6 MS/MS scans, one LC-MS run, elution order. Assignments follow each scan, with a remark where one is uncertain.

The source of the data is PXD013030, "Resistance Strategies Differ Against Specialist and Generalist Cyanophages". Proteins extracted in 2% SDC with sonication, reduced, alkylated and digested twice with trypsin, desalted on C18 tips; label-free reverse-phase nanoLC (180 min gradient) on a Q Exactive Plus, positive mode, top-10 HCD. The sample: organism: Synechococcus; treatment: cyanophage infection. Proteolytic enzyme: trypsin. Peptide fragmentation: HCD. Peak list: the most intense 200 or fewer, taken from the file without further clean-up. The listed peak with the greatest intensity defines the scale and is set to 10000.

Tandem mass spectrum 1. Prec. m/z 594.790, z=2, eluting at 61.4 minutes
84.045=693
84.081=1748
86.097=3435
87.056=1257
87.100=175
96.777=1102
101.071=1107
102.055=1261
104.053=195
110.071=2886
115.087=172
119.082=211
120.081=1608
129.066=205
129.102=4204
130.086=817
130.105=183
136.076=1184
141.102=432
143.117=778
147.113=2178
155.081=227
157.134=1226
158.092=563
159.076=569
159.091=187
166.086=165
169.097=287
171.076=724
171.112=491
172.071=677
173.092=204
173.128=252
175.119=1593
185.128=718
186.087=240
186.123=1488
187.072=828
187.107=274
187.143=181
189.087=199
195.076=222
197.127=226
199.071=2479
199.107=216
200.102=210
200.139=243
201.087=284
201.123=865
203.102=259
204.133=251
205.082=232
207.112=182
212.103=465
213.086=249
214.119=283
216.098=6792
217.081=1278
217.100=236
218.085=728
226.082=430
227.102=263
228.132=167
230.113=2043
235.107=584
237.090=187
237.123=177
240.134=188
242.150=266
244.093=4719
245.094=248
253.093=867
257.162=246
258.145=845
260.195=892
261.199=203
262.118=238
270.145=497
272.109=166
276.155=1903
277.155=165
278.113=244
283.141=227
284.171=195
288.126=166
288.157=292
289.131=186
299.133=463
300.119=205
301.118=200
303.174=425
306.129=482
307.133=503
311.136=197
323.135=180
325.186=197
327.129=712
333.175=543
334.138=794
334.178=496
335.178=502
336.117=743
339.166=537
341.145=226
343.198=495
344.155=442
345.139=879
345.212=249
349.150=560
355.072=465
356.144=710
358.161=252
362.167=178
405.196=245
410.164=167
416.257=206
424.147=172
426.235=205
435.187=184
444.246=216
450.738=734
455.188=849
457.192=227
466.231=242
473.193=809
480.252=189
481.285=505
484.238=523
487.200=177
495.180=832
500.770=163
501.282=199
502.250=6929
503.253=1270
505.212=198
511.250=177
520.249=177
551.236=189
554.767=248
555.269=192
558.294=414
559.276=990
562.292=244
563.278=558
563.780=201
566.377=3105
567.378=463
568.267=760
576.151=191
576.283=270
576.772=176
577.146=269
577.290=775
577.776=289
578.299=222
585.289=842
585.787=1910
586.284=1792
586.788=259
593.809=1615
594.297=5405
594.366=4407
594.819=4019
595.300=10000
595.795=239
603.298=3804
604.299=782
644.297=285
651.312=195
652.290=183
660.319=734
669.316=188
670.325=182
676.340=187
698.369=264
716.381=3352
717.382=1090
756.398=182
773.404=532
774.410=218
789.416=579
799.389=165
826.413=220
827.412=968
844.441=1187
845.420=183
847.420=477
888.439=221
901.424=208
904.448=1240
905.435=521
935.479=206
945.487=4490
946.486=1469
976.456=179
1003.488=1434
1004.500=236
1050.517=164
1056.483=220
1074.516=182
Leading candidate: (cam)-GETQLTPEEK
Conf.: low, 60%
Could also be: GE(cam)TQLTPEEK, very low, 10%
The doubt is over which residue is modified.
Observed mass: 1187.565 Da
What each peak is under the best match: 84.045 = imm(E-H2O), 84.081 = imm(K-NH3), 86.097 = imm(L/I), 87.056 = a1, 87.100 = imm(L/I) 13C, 101.071 = imm(Q), 102.055 = imm(E), 129.102 = y1-H2O, 130.086 = y1-NH3, 130.105 = y1-H2O 13C, 147.113 = y1, 171.112 = internal TP-CO, 199.107 = internal TP, 212.103 = internal TQ-H2O, 216.098 = a2, 217.100 = a2 13C, 226.082 = b2-H2O, 227.102 = internal PE, 230.113 = internal TQ, 242.150 = internal QL, 244.093 = b2, 245.094 = b2 13C, 258.145 = y2-H2O, 276.155 = y2, 277.155 = y2 13C, 325.186 = internal TQL-H2O, 327.129 = b3-H2O, 343.198 = internal TQL, 345.139 = b3, 356.144 = internal PEE, 405.196 = y3, 444.246 = internal TQLT, 455.188 = b4-H2O, 457.192 = internal TPEE, 473.193 = b4, 484.238 = y4-H2O, 502.250 = y4, 503.253 = y4 13C, 568.267 = b5-H2O, 585.289 = y5-H2O, 585.787 = precursor-H2O²⁺, 586.284 = precursor-H2O²⁺ 13C, 586.788 = precursor-H2O²⁺ 13C2, 603.298 = y5, 604.299 = y5 13C, 669.316 = b6-H2O, 698.369 = y6-H2O, 716.381 = y6, 717.382 = y6 13C, 827.412 = y7-NH3, 844.441 = y7, 945.487 = y8, 946.486 = y8 13C

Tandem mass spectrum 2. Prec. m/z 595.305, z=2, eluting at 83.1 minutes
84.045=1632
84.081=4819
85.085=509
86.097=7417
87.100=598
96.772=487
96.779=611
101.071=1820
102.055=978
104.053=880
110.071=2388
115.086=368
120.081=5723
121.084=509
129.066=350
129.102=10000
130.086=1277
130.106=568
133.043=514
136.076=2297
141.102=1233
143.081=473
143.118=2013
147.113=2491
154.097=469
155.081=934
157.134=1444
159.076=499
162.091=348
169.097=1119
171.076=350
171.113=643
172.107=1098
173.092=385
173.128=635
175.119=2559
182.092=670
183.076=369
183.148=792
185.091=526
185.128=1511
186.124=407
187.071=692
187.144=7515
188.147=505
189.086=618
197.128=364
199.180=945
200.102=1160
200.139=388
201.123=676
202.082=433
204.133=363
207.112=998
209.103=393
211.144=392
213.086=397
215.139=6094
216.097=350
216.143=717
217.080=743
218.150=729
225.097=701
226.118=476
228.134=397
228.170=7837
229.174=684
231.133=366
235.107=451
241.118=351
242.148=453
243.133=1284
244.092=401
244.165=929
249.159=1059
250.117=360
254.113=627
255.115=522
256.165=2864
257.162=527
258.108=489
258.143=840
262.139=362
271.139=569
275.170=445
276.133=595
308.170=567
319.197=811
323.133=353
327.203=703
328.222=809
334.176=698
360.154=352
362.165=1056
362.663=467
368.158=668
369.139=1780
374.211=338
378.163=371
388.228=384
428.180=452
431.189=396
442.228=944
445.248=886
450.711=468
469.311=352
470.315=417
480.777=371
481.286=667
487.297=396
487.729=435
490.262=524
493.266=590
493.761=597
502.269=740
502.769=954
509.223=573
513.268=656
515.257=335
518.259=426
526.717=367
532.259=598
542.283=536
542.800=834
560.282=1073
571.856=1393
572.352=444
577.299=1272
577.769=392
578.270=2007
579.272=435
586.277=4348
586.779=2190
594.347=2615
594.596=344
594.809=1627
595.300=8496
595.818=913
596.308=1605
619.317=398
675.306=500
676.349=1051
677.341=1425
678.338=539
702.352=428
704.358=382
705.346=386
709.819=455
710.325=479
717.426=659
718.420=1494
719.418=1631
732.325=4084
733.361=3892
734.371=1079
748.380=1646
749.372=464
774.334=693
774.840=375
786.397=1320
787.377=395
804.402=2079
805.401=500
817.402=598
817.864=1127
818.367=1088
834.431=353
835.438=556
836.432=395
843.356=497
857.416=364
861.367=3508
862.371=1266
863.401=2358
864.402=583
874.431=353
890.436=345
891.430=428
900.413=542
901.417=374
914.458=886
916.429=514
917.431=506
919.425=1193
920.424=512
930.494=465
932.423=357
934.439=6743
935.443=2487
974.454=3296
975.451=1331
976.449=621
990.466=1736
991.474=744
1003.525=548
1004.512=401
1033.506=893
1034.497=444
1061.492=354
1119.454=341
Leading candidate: (cam)-VVADAVTAAC(cam)R
Conf.: medium, 75%
Observed mass: 1188.595 Da
What each peak is: 129.102 = a1, 130.106 = a1 13C, 133.043 = imm(C(cam)), 175.119 = y1, 228.170 = a2, 229.174 = a2 13C, 256.165 = b2, 258.108 = internal ADA, 327.203 = b3, 442.228 = b4, 513.268 = b5, 578.270 = y5, 579.272 = y5 13C, 595.300 = precursor²⁺, 677.341 = y6, 678.338 = y6 13C, 748.380 = y7, 863.401 = y8, 864.402 = y8 13C, 916.429 = y9-H2O, 917.431 = y9-H2O 13C, 934.439 = y9, 935.443 = y9 13C, 1033.506 = y10

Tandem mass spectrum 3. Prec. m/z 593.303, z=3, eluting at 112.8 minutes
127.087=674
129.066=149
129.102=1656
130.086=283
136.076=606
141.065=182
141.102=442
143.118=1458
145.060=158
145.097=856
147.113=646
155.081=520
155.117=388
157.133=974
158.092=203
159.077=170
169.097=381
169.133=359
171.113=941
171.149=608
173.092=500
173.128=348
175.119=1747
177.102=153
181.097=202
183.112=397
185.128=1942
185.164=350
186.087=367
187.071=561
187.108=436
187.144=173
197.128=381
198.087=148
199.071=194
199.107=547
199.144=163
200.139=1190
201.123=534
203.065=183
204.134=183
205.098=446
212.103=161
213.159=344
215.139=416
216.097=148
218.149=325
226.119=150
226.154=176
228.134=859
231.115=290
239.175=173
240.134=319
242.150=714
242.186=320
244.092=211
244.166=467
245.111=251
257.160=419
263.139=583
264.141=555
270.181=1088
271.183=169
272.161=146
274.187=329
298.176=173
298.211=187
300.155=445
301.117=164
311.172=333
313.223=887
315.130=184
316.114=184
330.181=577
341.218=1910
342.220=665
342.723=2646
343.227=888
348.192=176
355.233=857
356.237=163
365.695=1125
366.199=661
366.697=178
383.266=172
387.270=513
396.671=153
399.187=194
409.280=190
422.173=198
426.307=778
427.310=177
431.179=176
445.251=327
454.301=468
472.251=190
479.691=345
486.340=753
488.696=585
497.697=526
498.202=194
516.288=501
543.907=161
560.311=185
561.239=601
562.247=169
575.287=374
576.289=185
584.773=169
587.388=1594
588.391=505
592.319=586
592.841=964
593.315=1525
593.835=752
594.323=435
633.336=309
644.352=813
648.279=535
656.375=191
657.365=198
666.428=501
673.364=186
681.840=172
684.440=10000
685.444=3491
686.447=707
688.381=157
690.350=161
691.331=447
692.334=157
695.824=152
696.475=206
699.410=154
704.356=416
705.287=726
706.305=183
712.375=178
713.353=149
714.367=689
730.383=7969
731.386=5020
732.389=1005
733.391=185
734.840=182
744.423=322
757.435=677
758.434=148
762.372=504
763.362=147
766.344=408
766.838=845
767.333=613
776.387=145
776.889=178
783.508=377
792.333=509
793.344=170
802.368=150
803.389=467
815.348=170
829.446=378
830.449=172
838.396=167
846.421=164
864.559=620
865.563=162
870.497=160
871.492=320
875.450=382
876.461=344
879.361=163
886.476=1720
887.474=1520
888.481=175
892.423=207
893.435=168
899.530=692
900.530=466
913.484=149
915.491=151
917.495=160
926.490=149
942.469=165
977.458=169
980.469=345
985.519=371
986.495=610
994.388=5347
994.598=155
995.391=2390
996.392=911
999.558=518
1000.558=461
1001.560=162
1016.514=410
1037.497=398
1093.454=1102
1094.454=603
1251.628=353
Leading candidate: MRDSASGSSDVPTVLVR with an M+1 precursor
Conf.: high, 99%
Modifications: none; Elemental formula: C72H125N23O27S; Share of listed intensity explained: 33%; Backbone bonds with an ion: 12 of 16; Observed mass: 1776.887 Da (M+1 peak)
What each peak is: 158.092 = y1-NH3, 175.119 = y1, 198.087 = internal ASG-H2O, 216.097 = internal ASG, 257.160 = y2-NH3, 274.187 = y2, 298.176 = internal VPT, 342.723 = y6²⁺, 343.227 = y6²⁺ 13C, 387.270 = y3, 396.671 = b8²⁺, 399.187 = internal SDVP, 431.179 = b9-H2O²⁺, 486.340 = y4, 488.696 = b10-H2O²⁺, 497.697 = b10²⁺, 498.202 = b10²⁺ 13C, 561.239 = b5, 562.247 = b5 13C, 587.388 = y5, 588.391 = y5 13C, 644.352 = y13²⁺, 648.279 = b6, 666.428 = y6-H2O, 684.440 = y6, 685.444 = y6 13C, 686.447 = y6 13C2, 695.824 = b14²⁺, 783.508 = y7, 792.333 = b8, 879.361 = b9, 994.388 = b10, 995.391 = b10 13C, 996.392 = b10 13C2, 1093.454 = b11, 1094.454 = b11 13C

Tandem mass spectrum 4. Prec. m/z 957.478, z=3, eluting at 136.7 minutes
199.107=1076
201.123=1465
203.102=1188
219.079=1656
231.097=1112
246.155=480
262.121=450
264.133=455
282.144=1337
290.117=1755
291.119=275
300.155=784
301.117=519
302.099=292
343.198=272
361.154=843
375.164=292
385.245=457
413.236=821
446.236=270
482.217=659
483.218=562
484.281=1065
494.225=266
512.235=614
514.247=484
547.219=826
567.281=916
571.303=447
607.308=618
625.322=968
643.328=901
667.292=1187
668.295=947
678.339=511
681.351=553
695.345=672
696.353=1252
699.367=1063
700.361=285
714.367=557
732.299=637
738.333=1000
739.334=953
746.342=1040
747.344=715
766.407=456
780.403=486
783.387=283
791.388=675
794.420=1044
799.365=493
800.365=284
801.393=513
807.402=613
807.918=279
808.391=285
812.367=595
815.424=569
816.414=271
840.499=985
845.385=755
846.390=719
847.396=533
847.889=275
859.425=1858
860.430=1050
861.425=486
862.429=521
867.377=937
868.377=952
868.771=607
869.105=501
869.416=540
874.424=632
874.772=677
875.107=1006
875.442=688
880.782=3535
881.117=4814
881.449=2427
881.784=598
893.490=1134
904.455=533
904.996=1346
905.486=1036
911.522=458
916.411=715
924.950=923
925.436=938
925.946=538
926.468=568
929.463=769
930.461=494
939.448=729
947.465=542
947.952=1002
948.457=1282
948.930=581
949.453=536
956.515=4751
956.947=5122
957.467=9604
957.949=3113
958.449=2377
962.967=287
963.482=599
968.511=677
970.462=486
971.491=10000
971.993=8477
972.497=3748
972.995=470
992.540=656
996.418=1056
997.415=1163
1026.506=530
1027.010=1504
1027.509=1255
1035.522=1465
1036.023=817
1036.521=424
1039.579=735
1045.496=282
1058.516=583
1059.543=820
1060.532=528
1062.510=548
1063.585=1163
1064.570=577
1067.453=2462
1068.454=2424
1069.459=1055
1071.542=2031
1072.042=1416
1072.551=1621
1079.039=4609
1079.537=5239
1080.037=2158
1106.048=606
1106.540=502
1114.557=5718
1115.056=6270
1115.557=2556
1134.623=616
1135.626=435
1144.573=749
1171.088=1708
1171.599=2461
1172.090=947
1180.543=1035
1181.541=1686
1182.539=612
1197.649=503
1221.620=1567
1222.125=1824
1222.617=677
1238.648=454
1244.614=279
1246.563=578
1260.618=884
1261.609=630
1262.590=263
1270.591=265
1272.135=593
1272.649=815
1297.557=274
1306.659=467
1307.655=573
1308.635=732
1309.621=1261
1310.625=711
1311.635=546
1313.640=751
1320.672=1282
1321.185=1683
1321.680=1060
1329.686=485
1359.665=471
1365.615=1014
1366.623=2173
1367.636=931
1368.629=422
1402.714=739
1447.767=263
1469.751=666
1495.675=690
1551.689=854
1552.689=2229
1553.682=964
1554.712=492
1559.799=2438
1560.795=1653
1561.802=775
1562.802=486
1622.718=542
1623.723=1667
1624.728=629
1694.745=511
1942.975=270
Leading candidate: TEPTTLASQPNVDTSH(cam)AAVVVQQTYR
Conf.: low, 55%
Could also be: TEPTTLASQPNVD(cam)TSHAAVVVQQTYR, very low, 15%
The doubt is over which residue is modified.
Observed mass: 2869.412 Da
What each peak is under the best match: 203.102 = a2, 231.097 = b2, 300.155 = a3, 413.236 = internal PTTL, 512.235 = b5-H2O, 567.281 = y4, 625.322 = b6-H2O, 643.328 = b6, 695.345 = y5, 696.353 = b7-H2O, 699.367 = y12-H2O²⁺, 714.367 = b7, 783.387 = b8-H2O, 794.420 = y6, 801.393 = b8, 807.402 = y14-H2O²⁺, 816.414 = y14²⁺, 880.782 = y24³⁺, 881.117 = y24³⁺ 13C, 881.449 = y24³⁺ 13C2, 881.784 = y24³⁺ 13C3, 893.490 = y7, 929.463 = b9, 930.461 = b9 13C, 962.967 = y17-NH3²⁺, 971.491 = y17²⁺, 971.993 = y17²⁺ 13C, 972.497 = y17²⁺ 13C2, 972.995 = y17²⁺ 13C3, 992.540 = y8, 1026.506 = b10, 1027.010 = y18-NH3²⁺, 1027.509 = y18-NH3²⁺ 13C, 1035.522 = y18²⁺, 1036.023 = y18²⁺ 13C, 1036.521 = y18²⁺ 13C2, 1063.585 = y9, 1079.039 = y19²⁺, 1079.537 = y19²⁺ 13C, 1080.037 = y19²⁺ 13C2, 1106.048 = y20-NH3²⁺, 1106.540 = y20-NH3²⁺ 13C, 1114.557 = y20²⁺, 1115.056 = y20²⁺ 13C, 1115.557 = y20²⁺ 13C2, 1134.623 = y10, 1135.626 = y10 13C, 1171.088 = y21²⁺, 1171.599 = y21²⁺ 13C, 1221.620 = y22²⁺, 1222.125 = y22²⁺ 13C, 1222.617 = y22²⁺ 13C2, 1272.135 = y23²⁺, 1320.672 = y24²⁺

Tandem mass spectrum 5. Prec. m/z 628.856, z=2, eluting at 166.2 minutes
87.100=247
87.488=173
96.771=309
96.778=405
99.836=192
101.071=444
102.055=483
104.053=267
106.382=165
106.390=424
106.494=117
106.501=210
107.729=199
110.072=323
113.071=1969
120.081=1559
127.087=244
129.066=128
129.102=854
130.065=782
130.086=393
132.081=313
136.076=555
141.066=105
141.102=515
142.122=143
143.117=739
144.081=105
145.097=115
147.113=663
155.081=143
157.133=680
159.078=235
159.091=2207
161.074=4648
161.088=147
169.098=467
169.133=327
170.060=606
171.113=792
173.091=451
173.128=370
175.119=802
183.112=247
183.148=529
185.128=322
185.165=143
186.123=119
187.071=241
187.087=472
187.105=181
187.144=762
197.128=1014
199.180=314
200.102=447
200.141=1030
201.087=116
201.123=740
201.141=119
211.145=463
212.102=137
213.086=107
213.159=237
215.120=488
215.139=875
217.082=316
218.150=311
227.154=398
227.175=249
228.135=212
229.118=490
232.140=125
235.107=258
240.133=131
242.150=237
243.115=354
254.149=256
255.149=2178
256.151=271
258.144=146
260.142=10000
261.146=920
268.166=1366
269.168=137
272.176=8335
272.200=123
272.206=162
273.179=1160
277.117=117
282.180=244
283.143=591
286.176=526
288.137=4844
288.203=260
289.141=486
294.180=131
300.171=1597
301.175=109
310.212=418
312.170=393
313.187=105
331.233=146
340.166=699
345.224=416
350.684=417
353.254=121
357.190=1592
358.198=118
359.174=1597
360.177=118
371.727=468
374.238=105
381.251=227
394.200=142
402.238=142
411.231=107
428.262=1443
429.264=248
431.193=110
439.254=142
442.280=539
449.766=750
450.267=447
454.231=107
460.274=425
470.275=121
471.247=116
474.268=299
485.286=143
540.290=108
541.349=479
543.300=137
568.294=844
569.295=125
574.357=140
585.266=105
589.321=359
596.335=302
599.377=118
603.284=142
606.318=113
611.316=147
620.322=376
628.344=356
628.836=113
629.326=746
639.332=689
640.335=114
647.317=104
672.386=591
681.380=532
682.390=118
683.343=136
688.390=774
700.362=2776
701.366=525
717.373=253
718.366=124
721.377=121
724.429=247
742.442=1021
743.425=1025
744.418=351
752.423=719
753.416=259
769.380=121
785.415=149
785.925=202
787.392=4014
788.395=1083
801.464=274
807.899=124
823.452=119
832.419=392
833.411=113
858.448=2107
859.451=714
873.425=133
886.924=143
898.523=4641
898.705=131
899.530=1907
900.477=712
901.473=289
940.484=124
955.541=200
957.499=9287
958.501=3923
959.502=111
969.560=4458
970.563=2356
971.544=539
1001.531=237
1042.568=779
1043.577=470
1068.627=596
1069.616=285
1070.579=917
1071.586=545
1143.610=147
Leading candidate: ITAIDAMIPVGR
Conf.: fairly high, 90%
Modifications: none; Elemental formula: C55H97N15O16S; Share of listed intensity explained: 10%; Backbone bonds with an ion: 10 of 11; Observed mass: 1255.697 Da; Specificity: one end was not made by the enzyme
What each peak is: 104.053 = imm(M), 175.119 = y1, 187.144 = a2, 197.128 = b2-H2O, 215.139 = b2, 232.140 = y2, 268.166 = b3-H2O, 269.168 = b3-H2O 13C, 286.176 = b3, 381.251 = b4-H2O, 411.231 = y4-NH3, 428.262 = y4, 429.264 = y4 13C, 541.349 = y5, 672.386 = y6, 743.425 = y7, 858.448 = y8, 859.451 = y8 13C, 971.544 = y9, 1042.568 = y10, 1043.577 = y10 13C, 1143.610 = y11

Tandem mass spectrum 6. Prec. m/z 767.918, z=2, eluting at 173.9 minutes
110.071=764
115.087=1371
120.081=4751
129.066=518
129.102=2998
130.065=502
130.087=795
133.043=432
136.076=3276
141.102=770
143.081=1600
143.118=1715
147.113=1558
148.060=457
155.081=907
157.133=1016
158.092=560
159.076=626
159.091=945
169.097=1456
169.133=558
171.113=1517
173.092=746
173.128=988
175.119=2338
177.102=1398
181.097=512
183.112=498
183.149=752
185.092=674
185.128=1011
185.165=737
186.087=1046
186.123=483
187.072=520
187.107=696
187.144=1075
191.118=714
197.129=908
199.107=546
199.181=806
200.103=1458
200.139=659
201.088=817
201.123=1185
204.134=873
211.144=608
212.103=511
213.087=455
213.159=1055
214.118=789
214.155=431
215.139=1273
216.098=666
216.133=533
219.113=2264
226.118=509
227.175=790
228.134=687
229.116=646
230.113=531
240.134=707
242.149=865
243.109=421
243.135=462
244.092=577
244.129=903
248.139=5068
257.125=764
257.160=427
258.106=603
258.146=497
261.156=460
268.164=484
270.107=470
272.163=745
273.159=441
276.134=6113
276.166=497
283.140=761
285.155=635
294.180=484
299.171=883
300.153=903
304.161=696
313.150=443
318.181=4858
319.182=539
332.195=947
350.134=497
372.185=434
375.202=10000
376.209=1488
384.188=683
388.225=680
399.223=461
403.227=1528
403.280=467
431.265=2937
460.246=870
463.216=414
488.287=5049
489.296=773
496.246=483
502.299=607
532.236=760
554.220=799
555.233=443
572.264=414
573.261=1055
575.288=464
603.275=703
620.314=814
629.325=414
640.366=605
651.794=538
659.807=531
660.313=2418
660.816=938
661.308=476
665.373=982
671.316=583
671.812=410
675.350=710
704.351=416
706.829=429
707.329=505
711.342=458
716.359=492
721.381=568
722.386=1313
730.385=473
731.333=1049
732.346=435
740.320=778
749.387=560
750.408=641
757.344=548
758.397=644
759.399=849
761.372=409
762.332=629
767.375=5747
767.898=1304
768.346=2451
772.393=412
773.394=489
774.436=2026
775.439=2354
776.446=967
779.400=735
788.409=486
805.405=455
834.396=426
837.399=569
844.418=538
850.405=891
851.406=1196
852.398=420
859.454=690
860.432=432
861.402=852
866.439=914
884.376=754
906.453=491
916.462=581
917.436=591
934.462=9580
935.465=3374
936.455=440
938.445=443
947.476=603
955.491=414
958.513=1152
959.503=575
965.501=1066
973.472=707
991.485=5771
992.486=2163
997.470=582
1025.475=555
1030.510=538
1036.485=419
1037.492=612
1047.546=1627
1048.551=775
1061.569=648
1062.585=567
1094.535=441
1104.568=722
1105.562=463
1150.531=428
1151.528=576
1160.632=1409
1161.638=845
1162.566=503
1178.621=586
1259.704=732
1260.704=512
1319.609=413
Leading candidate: (cam)-AFVLIPDGYVAQGK
Conf.: medium, 75%
Observed mass: 1533.821 Da
What each peak is: 120.081 = imm(F), 129.066 = b1, 129.102 = y1-H2O, 130.087 = y1-NH3, 136.076 = imm(Y), 147.113 = y1, 186.123 = y2-H2O, 187.107 = y2-NH3, 204.134 = y2, 248.139 = a2, 257.125 = internal AQG, 270.107 = internal PDG, 276.134 = b2, 299.171 = internal VAQ, 332.195 = y3, 375.202 = b3, 376.209 = b3 13C, 403.227 = y4, 488.287 = b4, 502.299 = y5, 532.236 = internal PDGYV, 603.275 = internal PDGYVA, 722.386 = y7, 759.399 = precursor-NH3²⁺, 917.436 = y9-NH3, 934.462 = y9, 935.465 = y9 13C, 1047.546 = y10, 1048.551 = y10 13C, 1160.632 = y11, 1161.638 = y11 13C, 1259.704 = y12, 1260.704 = y12 13C